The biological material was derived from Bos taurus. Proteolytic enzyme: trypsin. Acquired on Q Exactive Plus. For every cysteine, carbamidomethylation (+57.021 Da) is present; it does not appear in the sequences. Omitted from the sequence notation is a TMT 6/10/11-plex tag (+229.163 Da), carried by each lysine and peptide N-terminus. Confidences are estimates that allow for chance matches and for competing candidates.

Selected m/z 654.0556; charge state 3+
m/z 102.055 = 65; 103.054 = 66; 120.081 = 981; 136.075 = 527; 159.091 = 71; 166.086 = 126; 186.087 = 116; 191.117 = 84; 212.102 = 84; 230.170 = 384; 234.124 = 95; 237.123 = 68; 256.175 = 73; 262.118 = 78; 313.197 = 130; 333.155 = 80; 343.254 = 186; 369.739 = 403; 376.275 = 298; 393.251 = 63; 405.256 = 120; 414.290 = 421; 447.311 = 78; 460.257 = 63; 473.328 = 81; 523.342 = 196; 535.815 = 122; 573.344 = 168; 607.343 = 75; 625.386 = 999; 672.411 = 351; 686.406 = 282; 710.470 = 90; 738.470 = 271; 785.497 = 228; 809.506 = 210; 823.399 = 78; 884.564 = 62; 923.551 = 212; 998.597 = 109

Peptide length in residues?
Number of residues: 12.

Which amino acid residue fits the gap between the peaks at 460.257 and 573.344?
They sit 113.087 apart, and that matches leucine or isoleucine (L/I) (residue mass 113.084).

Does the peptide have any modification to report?
No, there is none to report.

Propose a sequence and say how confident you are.
- TELVLVNYIYFK (0.99)

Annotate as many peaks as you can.
imm(E)	102.055
imm(F)	120.081
imm(Y)	136.075
tag ion	230.170
y1	376.275
b2	460.257
y2	523.342
b3	573.344
b4	672.411
y3	686.406
b5	785.497
b6	884.564
b7	998.597

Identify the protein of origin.
Serpin A3-1 (SERPINA3-1, Q9TTE1), residues 197 to 208; number of other genes with the same peptide: 3.

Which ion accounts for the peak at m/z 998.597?
m/z 998.597 is due to b7, that is, the first 7 residues (TELVLVN), charge 1+.